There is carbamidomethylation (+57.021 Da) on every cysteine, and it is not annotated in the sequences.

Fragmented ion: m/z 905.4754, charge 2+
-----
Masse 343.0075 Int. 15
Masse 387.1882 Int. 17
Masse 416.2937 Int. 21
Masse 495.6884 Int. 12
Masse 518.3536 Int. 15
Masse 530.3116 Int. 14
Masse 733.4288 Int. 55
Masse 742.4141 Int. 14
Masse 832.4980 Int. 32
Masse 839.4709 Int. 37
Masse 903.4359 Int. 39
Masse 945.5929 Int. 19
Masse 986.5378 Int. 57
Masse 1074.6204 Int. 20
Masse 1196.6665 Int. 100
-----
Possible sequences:
  VTDATTM(ox)EIVSMVLVGK - 90%
Molecular formula: C77H136N18O27S2
Intensity explained: 35%
Stretches of unproven order: V1-A4, T5-M7, S11-V13, L14-K17
Interpreted peaks:
733.4288 → y7
832.4980 → y8
416.2937 → y4
1074.6204 → y10
945.5929 → y9
387.1882 → b4

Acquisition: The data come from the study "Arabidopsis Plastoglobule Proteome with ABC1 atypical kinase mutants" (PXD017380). The sample comes from Arabidopsis thaliana. Sample details: strain: Col-0; time: 2.5 weeks growth; medium: soil, 16 hour photoperiod. Digestion was done with trypsin. The peptides were measured on Q Exactive.